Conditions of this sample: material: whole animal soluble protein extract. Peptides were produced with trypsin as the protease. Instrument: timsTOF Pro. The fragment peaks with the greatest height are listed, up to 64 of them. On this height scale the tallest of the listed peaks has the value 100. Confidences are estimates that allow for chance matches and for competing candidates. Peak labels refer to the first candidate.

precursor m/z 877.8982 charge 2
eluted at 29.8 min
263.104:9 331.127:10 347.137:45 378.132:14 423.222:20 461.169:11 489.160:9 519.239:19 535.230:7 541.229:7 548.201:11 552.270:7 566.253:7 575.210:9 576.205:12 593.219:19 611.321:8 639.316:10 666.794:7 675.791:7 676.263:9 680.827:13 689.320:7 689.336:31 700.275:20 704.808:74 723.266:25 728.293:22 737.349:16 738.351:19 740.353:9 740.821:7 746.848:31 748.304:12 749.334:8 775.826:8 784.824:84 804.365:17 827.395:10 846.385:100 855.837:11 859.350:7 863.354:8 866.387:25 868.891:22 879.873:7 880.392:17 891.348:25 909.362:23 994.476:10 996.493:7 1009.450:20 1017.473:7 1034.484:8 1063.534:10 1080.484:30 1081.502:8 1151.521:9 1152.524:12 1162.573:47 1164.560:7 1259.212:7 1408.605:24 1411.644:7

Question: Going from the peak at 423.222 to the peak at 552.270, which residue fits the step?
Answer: The step is 129.048; glutamate (E) has residue mass 129.043 and matches it.

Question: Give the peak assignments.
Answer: 423.222 -> y3, 552.270 -> y4, 737.349 -> y6, 866.387 -> y7, 994.476 -> y8, 1162.573 -> y10, 689.336 -> y12^2+, 746.848 -> y13^2+, 804.365 -> y14^2+, 263.104 -> b2, 378.132 -> b3, 593.219 -> b5, 666.794 -> b12^2+, 535.230 -> y4-NH3, 680.827 -> y12-NH3^2+, 461.169 -> b4-H2O, 575.210 -> b5-H2O, 868.891 -> p-H2O^2+, 331.127 -> internal DTN

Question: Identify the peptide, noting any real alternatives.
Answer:
1) FDDTNPAKENAEFEK	99%

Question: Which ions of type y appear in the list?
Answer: y3, y4, y6, y7, y8, y10, y12, y13 and y14.